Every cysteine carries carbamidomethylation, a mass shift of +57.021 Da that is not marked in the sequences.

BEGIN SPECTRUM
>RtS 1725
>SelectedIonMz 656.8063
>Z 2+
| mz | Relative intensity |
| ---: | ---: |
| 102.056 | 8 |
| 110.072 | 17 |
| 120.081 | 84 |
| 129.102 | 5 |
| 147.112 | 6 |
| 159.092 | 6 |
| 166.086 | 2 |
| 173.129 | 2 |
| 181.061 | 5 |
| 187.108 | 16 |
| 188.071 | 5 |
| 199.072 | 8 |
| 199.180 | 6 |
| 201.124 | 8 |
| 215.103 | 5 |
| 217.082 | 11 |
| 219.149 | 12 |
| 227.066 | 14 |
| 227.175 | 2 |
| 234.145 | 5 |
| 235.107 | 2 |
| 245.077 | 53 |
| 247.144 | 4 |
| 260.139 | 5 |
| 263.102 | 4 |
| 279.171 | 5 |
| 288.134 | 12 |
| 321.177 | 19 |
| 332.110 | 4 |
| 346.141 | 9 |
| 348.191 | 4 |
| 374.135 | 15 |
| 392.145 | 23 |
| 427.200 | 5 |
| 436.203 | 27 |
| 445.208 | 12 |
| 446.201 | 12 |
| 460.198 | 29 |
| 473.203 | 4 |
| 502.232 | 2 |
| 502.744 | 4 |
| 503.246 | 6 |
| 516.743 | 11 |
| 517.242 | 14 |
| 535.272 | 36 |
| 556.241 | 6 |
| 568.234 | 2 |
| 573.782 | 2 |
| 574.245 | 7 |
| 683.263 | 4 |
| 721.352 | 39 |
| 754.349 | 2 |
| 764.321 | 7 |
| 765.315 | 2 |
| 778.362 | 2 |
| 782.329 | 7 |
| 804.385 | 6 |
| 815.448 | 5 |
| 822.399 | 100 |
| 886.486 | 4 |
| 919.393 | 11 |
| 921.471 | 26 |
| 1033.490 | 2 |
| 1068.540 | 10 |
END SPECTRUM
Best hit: EDFVTWVDSSK
Probability: 0.99
Error: -0.2 ppm; Explained intensity: 72%; Protein match: U3 small nucleolar ribonucleoprotein protein IMP3 (IMP3, Q9NV31); Protein's organism: Homo sapiens; Observed mass: 1311.598 Da; Order not shown by the fragments: E1-D2
Labelled peaks:
mz,ion
102.056,a1
120.081,immonium F
129.102,y1-H2O
147.112,y1
159.092,immonium W
173.129,int(VT-CO)
187.108,int(VD-CO)
201.124,int(VT)
215.103,int(VD)
217.082,a2
219.149,int(FV-CO)
227.066,b2-H2O
234.145,y2
235.107,int(DF-CO)
245.077,b2
247.144,int(FV)
260.139,int(TW-CO)
263.102,int(DF)
288.134,int(TW)
321.177,y3
348.191,int(FVT)
374.135,b3-H2O
392.145,b3
436.203,y4
473.203,b4-H2O
502.232,int(TWVD)
535.272,y5
721.352,y6
804.385,y7-H2O
822.399,y7
921.471,y8
1068.540,y9

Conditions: The sample analysed here came from Homo sapiens. Recorded for this sample: run type: fraction series; strain: Hep3B; material: cells; health: hepatocellular carcinoma; method: Q Exactive, data-dependent LC-MS/MS; fraction: fraction 24. The spectra were recorded with HCD fragmentation.